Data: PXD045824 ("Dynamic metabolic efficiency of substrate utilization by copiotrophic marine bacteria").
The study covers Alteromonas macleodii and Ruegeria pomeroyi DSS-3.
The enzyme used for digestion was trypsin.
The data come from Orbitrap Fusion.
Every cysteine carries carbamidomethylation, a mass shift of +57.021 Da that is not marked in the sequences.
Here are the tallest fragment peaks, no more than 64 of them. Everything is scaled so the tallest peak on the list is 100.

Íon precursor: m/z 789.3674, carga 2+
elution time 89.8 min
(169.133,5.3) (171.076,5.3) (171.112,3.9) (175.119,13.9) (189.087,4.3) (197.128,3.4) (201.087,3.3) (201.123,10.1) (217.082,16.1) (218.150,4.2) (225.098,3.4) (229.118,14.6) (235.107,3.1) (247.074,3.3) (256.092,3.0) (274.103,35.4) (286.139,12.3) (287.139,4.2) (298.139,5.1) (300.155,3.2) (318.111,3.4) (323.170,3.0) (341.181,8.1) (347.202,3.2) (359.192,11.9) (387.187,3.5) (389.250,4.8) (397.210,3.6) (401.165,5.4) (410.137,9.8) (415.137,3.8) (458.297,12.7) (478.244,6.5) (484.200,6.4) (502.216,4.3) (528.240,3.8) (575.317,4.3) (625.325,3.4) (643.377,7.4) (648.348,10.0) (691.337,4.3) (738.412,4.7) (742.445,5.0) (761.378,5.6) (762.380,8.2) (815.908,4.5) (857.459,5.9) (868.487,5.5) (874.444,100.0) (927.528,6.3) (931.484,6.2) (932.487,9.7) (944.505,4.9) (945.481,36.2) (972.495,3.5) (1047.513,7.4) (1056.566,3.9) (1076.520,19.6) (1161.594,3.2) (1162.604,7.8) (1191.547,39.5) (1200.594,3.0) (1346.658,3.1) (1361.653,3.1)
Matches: {"TDGIDMAPEAVMATR": 0.99}
Mods: none | Protein match: DNA topoisomerase 1 (topA, Q5LNX4)
Peak annotations: 171.11 (internal-GI), 175.12 (y1), 189.09 (a2), 201.09 (internal-EA), 201.12 (internal-ID-28), 217.08 (b2), 229.12 (internal-ID), 247.07 (internal-DM), 256.09 (b3-18), 274.10 (b3), 286.14 (internal-DGI), 298.14 (internal-APE), 300.16 (internal-EAV), 318.11 (internal-DMA), 347.20 (y3), 359.19 (a4), 387.19 (b4), 397.21 (internal-PEAV), 401.17 (internal-DGID), 478.24 (y4), 484.20 (b5-18), 502.22 (b5), 648.35 (y6), 874.44 (y8), 945.48 (y9), 1076.52 (y10), 1191.55 (y11), 1361.65 (y13)